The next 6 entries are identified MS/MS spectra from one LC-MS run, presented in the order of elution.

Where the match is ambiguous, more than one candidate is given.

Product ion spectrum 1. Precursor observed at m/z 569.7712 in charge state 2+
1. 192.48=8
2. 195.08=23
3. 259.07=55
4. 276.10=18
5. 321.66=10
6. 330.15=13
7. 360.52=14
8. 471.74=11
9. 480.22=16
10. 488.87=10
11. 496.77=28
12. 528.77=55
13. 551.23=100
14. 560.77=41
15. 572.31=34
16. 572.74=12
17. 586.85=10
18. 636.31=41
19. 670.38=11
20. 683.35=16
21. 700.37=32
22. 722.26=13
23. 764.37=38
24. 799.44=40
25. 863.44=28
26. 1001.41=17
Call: QM[+15.9949]VQGVM[+15.9949]ASR (probable)
Elemental formula: C44H79N15O16S2; Mass error: +0.7 ppm; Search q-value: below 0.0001; Neutral mass: 1137.528 Da
Interpreted peaks:
1. 192.48=8 <unknown>
2. 195.08=23 <unknown>
3. 259.07=55 <b2-NH3>
4. 276.10=18 <b2>
5. 321.66=10 <unknown>
6. 330.15=13 <unknown>
7. 360.52=14 <unknown>
8. 471.74=11 <unknown>
9. 480.22=16 <y4>
10. 488.87=10 <unknown>
11. 496.77=28 <unknown>
12. 528.77=55 <unknown>
13. 551.23=100 <unknown>
14. 560.77=41 <p-H2O^2>
15. 572.31=34 <y6-CH4SO>
16. 572.74=12 <unknown>
17. 586.85=10 <unknown>
18. 636.31=41 <y6>
19. 670.38=11 <unknown>
20. 683.35=16 <unknown>
21. 700.37=32 <y7-CH4SO>
22. 722.26=13 <unknown>
23. 764.37=38 <y7>
24. 799.44=40 <y8-CH4SO>
25. 863.44=28 <y8>
26. 1001.41=17 <unknown>

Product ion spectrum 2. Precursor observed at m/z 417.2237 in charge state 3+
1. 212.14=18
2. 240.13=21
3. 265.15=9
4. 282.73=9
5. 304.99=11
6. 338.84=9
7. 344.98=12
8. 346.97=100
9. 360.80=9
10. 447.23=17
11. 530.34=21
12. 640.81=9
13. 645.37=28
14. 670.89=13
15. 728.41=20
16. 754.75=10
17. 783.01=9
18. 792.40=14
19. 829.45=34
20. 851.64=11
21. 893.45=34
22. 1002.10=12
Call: VGTVTM[+15.9949]DQVRK (probable)
Elemental formula: C51H92N16O18S; Mass error: -0.3 ppm; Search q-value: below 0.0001; Neutral mass: 1248.649 Da
Interpreted peaks:
1. 212.14=18 <unknown>
2. 240.13=21 <b3-H2O>
3. 265.15=9 <unknown>
4. 282.73=9 <unknown>
5. 304.99=11 <unknown>
6. 338.84=9 <unknown>
7. 344.98=12 <unknown>
8. 346.97=100 <unknown>
9. 360.80=9 <unknown>
10. 447.23=17 <y7^2>
11. 530.34=21 <y4>
12. 640.81=9 <unknown>
13. 645.37=28 <y5>
14. 670.89=13 <unknown>
15. 728.41=20 <y6-CH4SO>
16. 754.75=10 <unknown>
17. 783.01=9 <unknown>
18. 792.40=14 <y6>
19. 829.45=34 <y7-CH4SO>
20. 851.64=11 <unknown>
21. 893.45=34 <y7>
22. 1002.10=12 <unknown>

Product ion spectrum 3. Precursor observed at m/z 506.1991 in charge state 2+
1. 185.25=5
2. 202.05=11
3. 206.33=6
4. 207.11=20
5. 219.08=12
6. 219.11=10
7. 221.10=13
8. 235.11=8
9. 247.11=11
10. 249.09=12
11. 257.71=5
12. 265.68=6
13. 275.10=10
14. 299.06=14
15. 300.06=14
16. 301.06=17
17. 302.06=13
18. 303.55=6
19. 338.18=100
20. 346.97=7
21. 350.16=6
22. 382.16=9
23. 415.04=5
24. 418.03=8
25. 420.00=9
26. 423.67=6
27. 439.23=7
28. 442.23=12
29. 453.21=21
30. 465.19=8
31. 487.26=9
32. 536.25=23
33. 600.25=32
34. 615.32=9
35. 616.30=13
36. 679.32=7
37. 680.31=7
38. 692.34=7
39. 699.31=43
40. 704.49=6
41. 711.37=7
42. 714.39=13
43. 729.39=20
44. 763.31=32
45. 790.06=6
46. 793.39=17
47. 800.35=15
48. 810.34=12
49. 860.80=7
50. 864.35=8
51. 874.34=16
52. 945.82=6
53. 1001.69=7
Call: M[+15.9949]TYM[+15.9949]DYR (confident)
Elemental formula: C42H62N10O15S2; Mass error: -0.1 ppm; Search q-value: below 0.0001; Neutral mass: 1010.384 Da
Interpreted peaks:
1. 185.25=5 <unknown>
2. 202.05=11 <unknown>
3. 206.33=6 <unknown>
4. 207.11=20 <unknown>
5. 219.08=12 <unknown>
6. 219.11=10 <unknown>
7. 221.10=13 <a2>
8. 235.11=8 <unknown>
9. 247.11=11 <unknown>
10. 249.09=12 <b2>
11. 257.71=5 <unknown>
12. 265.68=6 <unknown>
13. 275.10=10 <unknown>
14. 299.06=14 <unknown>
15. 300.06=14 <unknown>
16. 301.06=17 <unknown>
17. 302.06=13 <unknown>
18. 303.55=6 <unknown>
19. 338.18=100 <y2>
20. 346.97=7 <unknown>
21. 350.16=6 <y5-CH4SO^2>
22. 382.16=9 <y5^2>
23. 415.04=5 <unknown>
24. 418.03=8 <unknown>
25. 420.00=9 <unknown>
26. 423.67=6 <y6-H2O^2>
27. 439.23=7 <unknown>
28. 442.23=12 <unknown>
29. 453.21=21 <y3>
30. 465.19=8 <unknown>
31. 487.26=9 <unknown>
32. 536.25=23 <y4-CH4SO>
33. 600.25=32 <y4>
34. 615.32=9 <unknown>
35. 616.30=13 <unknown>
36. 679.32=7 <unknown>
37. 680.31=7 <unknown>
38. 692.34=7 <unknown>
39. 699.31=43 <y5-CH4SO>
40. 704.49=6 <unknown>
41. 711.37=7 <unknown>
42. 714.39=13 <unknown>
43. 729.39=20 <unknown>
44. 763.31=32 <y5>
45. 790.06=6 <unknown>
46. 793.39=17 <unknown>
47. 800.35=15 <y6-CH4SO>
48. 810.34=12 <unknown>
49. 860.80=7 <unknown>
50. 864.35=8 <y6>
51. 874.34=16 <unknown>
52. 945.82=6 <unknown>
53. 1001.69=7 <unknown>

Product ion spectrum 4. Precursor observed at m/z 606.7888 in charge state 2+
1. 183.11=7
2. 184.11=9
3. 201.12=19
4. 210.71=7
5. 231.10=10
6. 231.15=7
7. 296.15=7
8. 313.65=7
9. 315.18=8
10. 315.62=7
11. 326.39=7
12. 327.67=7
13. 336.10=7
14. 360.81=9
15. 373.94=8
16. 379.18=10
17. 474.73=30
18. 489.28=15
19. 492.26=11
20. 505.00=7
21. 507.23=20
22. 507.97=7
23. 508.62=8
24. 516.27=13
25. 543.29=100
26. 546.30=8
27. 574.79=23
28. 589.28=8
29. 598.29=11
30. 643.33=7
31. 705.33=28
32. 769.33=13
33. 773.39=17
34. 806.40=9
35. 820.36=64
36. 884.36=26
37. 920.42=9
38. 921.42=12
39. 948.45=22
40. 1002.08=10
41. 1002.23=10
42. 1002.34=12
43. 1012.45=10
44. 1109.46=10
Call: SLKDNFEGM[+15.9949]R (probable)
Elemental formula: C50H81N15O18S; Mass error: +2.1 ppm; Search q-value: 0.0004; Neutral mass: 1211.563 Da
Interpreted peaks:
1. 183.11=7 <b2-H2O>
2. 184.11=9 <unknown>
3. 201.12=19 <b2>
4. 210.71=7 <unknown>
5. 231.10=10 <unknown>
6. 231.15=7 <unknown>
7. 296.15=7 <unknown>
8. 313.65=7 <unknown>
9. 315.18=8 <y3-CH4SO>
10. 315.62=7 <unknown>
11. 326.39=7 <unknown>
12. 327.67=7 <unknown>
13. 336.10=7 <unknown>
14. 360.81=9 <unknown>
15. 373.94=8 <unknown>
16. 379.18=10 <y3>
17. 474.73=30 <unknown>
18. 489.28=15 <unknown>
19. 492.26=11 <unknown>
20. 505.00=7 <unknown>
21. 507.23=20 <unknown>
22. 507.97=7 <unknown>
23. 508.62=8 <unknown>
24. 516.27=13 <unknown>
25. 543.29=100 <unknown>
26. 546.30=8 <unknown>
27. 574.79=23 <p-CH4SO^2>
28. 589.28=8 <unknown>
29. 598.29=11 <unknown>
30. 643.33=7 <unknown>
31. 705.33=28 <y6-CH4SO>
32. 769.33=13 <y6>
33. 773.39=17 <unknown>
34. 806.40=9 <unknown>
35. 820.36=64 <y7-CH4SO>
36. 884.36=26 <y7>
37. 920.42=9 <unknown>
38. 921.42=12 <unknown>
39. 948.45=22 <y8-CH4SO>
40. 1002.08=10 <unknown>
41. 1002.23=10 <unknown>
42. 1002.34=12 <unknown>
43. 1012.45=10 <y8>
44. 1109.46=10 <unknown>

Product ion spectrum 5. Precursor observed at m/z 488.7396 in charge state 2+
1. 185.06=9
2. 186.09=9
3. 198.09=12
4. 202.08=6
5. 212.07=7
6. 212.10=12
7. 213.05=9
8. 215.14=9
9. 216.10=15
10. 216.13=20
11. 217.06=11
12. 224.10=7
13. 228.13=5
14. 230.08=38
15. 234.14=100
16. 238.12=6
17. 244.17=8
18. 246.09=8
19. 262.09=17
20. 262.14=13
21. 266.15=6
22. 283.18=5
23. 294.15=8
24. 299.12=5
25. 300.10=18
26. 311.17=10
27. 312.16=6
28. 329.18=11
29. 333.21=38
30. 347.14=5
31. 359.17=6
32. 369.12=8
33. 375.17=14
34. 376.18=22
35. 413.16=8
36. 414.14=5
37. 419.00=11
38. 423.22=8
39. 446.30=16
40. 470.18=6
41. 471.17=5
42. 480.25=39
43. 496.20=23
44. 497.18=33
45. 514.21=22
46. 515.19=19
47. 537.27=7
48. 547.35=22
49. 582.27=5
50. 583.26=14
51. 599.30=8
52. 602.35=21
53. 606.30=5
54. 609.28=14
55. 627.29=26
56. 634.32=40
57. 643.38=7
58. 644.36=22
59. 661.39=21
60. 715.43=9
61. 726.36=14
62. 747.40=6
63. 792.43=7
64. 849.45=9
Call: DNLPNFEK (probable)
Elemental formula: C43H65N11O15; Mass error: -1.5 ppm; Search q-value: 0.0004; Neutral mass: 975.465 Da
Interpreted peaks:
1. 185.06=9 <unknown>
2. 186.09=9 <unknown>
3. 198.09=12 <unknown>
4. 202.08=6 <a2>
5. 212.07=7 <b2-H2O>
6. 212.10=12 <unknown>
7. 213.05=9 <b2-NH3>
8. 215.14=9 <unknown>
9. 216.10=15 <unknown>
10. 216.13=20 <unknown>
11. 217.06=11 <unknown>
12. 224.10=7 <unknown>
13. 228.13=5 <unknown>
14. 230.08=38 <b2>
15. 234.14=100 <unknown>
16. 238.12=6 <unknown>
17. 244.17=8 <unknown>
18. 246.09=8 <unknown>
19. 262.09=17 <unknown>
20. 262.14=13 <unknown>
21. 266.15=6 <unknown>
22. 283.18=5 <unknown>
23. 294.15=8 <unknown>
24. 299.12=5 <unknown>
25. 300.10=18 <unknown>
26. 311.17=10 <unknown>
27. 312.16=6 <unknown>
28. 329.18=11 <unknown>
29. 333.21=38 <unknown>
30. 347.14=5 <unknown>
31. 359.17=6 <unknown>
32. 369.12=8 <unknown>
33. 375.17=14 <unknown>
34. 376.18=22 <unknown>
35. 413.16=8 <unknown>
36. 414.14=5 <unknown>
37. 419.00=11 <unknown>
38. 423.22=8 <y3>
39. 446.30=16 <unknown>
40. 470.18=6 <unknown>
41. 471.17=5 <unknown>
42. 480.25=39 <unknown>
43. 496.20=23 <unknown>
44. 497.18=33 <unknown>
45. 514.21=22 <unknown>
46. 515.19=19 <unknown>
47. 537.27=7 <y4>
48. 547.35=22 <unknown>
49. 582.27=5 <unknown>
50. 583.26=14 <unknown>
51. 599.30=8 <unknown>
52. 602.35=21 <unknown>
53. 606.30=5 <unknown>
54. 609.28=14 <unknown>
55. 627.29=26 <unknown>
56. 634.32=40 <y5>
57. 643.38=7 <unknown>
58. 644.36=22 <unknown>
59. 661.39=21 <unknown>
60. 715.43=9 <unknown>
61. 726.36=14 <unknown>
62. 747.40=6 <y6>
63. 792.43=7 <unknown>
64. 849.45=9 <unknown>
Apparently also in the isolation window: M[+15.9949]NLIINDK, 2+, precursor 488.76. Ions: b2 262.09, y2 262.14, b3 375.17, y3 376.18, y5 602.35, y6 715.43

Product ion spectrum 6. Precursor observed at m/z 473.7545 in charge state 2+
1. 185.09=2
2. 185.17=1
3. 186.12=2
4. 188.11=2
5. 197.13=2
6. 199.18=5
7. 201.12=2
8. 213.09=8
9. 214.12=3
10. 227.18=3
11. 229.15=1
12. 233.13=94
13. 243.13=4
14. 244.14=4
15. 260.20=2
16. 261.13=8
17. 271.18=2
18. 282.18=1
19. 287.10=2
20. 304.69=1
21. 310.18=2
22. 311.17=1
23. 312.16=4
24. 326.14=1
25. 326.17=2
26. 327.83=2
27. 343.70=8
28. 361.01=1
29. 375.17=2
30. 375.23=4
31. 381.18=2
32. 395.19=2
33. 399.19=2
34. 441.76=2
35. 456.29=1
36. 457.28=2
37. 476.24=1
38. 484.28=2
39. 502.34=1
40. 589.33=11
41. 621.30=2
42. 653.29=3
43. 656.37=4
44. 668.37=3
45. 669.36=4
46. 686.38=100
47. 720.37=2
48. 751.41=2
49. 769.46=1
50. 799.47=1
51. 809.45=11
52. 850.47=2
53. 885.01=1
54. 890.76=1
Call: M[+15.9949]IPDVSLR (confident)
Elemental formula: C40H71N11O13S; Mass error: -1.0 ppm; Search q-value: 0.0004; Neutral mass: 945.494 Da
Interpreted peaks:
1. 185.09=2 <PD-CO internal>
2. 185.17=1 <unknown>
3. 186.12=2 <unknown>
4. 188.11=2 <unknown>
5. 197.13=2 <b2-CH4SO>
6. 199.18=5 <unknown>
7. 201.12=2 <SL internal>
8. 213.09=8 <PD internal>
9. 214.12=3 <unknown>
10. 227.18=3 <unknown>
11. 229.15=1 <unknown>
12. 233.13=94 <a2>
13. 243.13=4 <unknown>
14. 244.14=4 <unknown>
15. 260.20=2 <unknown>
16. 261.13=8 <b2>
17. 271.18=2 <y2-NH3>
18. 282.18=1 <unknown>
19. 287.10=2 <unknown>
20. 304.69=1 <unknown>
21. 310.18=2 <unknown>
22. 311.17=1 <unknown>
23. 312.16=4 <PDV internal>
24. 326.14=1 <unknown>
25. 326.17=2 <IPD internal>
26. 327.83=2 <unknown>
27. 343.70=8 <y6^2>
28. 361.01=1 <unknown>
29. 375.17=2 <unknown>
30. 375.23=4 <y3>
31. 381.18=2 <unknown>
32. 395.19=2 <unknown>
33. 399.19=2 <PDVS internal>
34. 441.76=2 <p-CH4SO^2>
35. 456.29=1 <y4-H2O>
36. 457.28=2 <y4-NH3>
37. 476.24=1 <unknown>
38. 484.28=2 <unknown>
39. 502.34=1 <unknown>
40. 589.33=11 <y5>
41. 621.30=2 <unknown>
42. 653.29=3 <unknown>
43. 656.37=4 <unknown>
44. 668.37=3 <y6-H2O>
45. 669.36=4 <y6-NH3>
46. 686.38=100 <y6>
47. 720.37=2 <unknown>
48. 751.41=2 <unknown>
49. 769.46=1 <unknown>
50. 799.47=1 <y7>
51. 809.45=11 <unknown>
52. 850.47=2 <unknown>
53. 885.01=1 <unknown>
54. 890.76=1 <unknown>

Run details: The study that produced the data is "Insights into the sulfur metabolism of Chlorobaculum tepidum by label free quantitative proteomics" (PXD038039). Sample from Chlorobaculum tepidum TLS. Sample conditions: material: whole cell lysate; time: 40 hours post incubation. Proteolysis: trypsin. Fragmentation type: HCD.